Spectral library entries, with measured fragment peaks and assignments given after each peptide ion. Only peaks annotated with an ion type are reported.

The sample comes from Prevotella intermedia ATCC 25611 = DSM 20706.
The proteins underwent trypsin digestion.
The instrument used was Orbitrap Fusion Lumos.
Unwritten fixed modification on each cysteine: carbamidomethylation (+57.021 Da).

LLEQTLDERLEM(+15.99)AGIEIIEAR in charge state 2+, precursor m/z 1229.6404
1197.645 Th, 1.000 precursor-CH4SO++
791.433 Th, 0.191 y_14-CH4SO++
246.156 Th, 0.116 y_2
823.433 Th, 0.092 y_14++
175.118 Th, 0.071 y_1
601.365 Th, 0.045 y_5
1220.632 Th, 0.037 precursor-H2O++
1340.703 Th, 0.033 b_11
1054.586 Th, 0.031 y_10-CH4SO
1793.932 Th, 0.026 b_16-CH4SO
971.553 Th, 0.025 y_9
900.512 Th, 0.023 y_8
1098.578 Th, 0.023 b_9
1312.709 Th, 0.022 a_11
199.180 Th, 0.021 a_2
375.200 Th, 0.020 y_3
227.175 Th, 0.019 b_2
300.155 Th, 0.017 int GIE
356.217 Th, 0.017 b_3
730.406 Th, 0.015 y_6
567.313 Th, 0.014 b_5-H2O
471.253 Th, 0.013 y_4-NH3
Match confidence: confident

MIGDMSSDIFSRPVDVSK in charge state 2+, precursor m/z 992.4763
217.137 Th, 1.000 a_2
1436.735 Th, 0.367 y_13
1034.561 Th, 0.344 y_9
1739.822 Th, 0.298 y_16
234.145 Th, 0.256 y_2
1349.702 Th, 0.247 y_12
1147.645 Th, 0.245 y_10
245.132 Th, 0.225 b_2
417.180 Th, 0.210 b_4
147.113 Th, 0.175 y_1
887.494 Th, 0.165 y_8
333.213 Th, 0.154 y_3
1568.779 Th, 0.142 y_14 isotope
286.140 Th, 0.142 int IGD
129.102 Th, 0.134 y_1-H2O
1567.777 Th, 0.133 y_14
1651.741 Th, 0.131 b_15
644.361 Th, 0.127 y_6
1262.671 Th, 0.119 y_11
130.086 Th, 0.081 y_1-NH3
784.392 Th, 0.074 y_14++
448.240 Th, 0.071 y_4
302.153 Th, 0.065 b_3
626.351 Th, 0.064 y_6-H2O
800.461 Th, 0.060 y_7
304.096 Th, 0.059 int GDM
219.079 Th, 0.059 int MS
120.080 Th, 0.056 immonium F
870.419 Th, 0.053 y_16++
1340.596 Th, 0.050 b_12
1722.801 Th, 0.050 y_16-NH3
216.134 Th, 0.049 y_2-H2O
312.155 Th, 0.049 int PVD
1682.807 Th, 0.046 y_15
837.308 Th, 0.042 b_8
504.290 Th, 0.042 int IFSR
Match confidence: confident